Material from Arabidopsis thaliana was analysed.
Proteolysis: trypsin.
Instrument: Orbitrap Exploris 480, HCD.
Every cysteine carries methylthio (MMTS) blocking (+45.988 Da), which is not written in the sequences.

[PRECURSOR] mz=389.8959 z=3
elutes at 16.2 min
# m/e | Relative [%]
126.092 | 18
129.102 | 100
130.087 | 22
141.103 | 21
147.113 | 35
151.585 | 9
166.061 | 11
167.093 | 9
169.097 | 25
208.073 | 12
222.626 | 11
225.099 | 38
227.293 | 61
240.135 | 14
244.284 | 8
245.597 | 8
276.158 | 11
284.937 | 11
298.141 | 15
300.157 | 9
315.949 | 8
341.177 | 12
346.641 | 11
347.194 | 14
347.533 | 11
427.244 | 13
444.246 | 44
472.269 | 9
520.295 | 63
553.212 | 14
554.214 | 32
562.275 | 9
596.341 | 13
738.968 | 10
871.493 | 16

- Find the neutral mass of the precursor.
  The value is 1166.666 Da, the product of (m/z − 1.00728) and 3.

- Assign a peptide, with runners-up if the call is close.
  KKEAPVAEAPK 95%

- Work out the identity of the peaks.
  y1 +K (147.113); y4 +EAP (444.246); y4 2+ (222.626); y10 2+ (520.295); b2 2+ +KK (129.102); b8 2+ (427.244); y1-NH3 (130.087); y6-H2O (596.341); internal AP-CO (141.103); internal AP (169.097); internal EAP (298.141); internal VAE (300.157)

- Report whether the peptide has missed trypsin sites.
  The peptide has 2, after K1 and K2.

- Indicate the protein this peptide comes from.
  Probable elongation factor 1-gamma 1 (At1g09640, O04487), residues 232 to 242.

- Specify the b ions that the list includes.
  b2 and b8.